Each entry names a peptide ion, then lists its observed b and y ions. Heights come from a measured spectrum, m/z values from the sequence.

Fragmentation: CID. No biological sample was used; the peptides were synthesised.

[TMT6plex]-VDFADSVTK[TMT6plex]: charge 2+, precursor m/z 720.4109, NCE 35
329.239 12 b1
376.276 14 y1
444.266 60 b2
477.323 22 y2
576.392 7 y3
591.334 13 b3
662.371 17 b4
663.424 100 y4
777.398 95 b5
778.451 34 y5
849.488 15 y6
864.430 9 b6
963.498 10 b7
996.556 52 y7
1064.546 7 b8
1111.583 26 y8

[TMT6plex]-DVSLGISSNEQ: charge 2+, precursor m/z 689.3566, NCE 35
345.197 23 b1
390.162 2 y3
444.266 8 b2
477.194 4 y4
531.298 9 b3
564.226 52 y5
644.382 16 b4
677.310 21 y6
701.403 3 b5
734.332 10 y7
814.487 100 b6
847.416 7 y8
901.519 13 b7
934.448 9 y9
988.551 6 b8
1033.516 4 y10
1102.594 6 b9
1231.637 10 b10

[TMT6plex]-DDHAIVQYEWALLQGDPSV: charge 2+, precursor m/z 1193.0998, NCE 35
345.197 2 b1
460.224 6 b2
597.283 5 b3
602.278 5 y6
650.822 21 b9^2+
668.320 10 b4
715.362 9 y7
743.862 15 b10^2+
779.380 48 b11^2+
781.404 22 b5
828.446 4 y8
835.922 41 b12^2+
880.473 22 b6
892.464 16 b13^2+
899.483 3 y9
956.494 17 b14^2+
963.491 2 y17^2+
985.004 9 b15^2+
1008.531 20 b7
1021.005 2 y18^2+
1042.518 100 b16^2+
1085.563 7 y10
1091.044 3 b17^2+
1134.560 10 b18^2+
1171.594 12 b8
1300.637 21 b9
1377.668 2 y12
1486.716 14 b10
1505.727 2 y13
1557.754 18 b11
1670.838 17 b12
1783.922 14 b13
1911.980 2 b14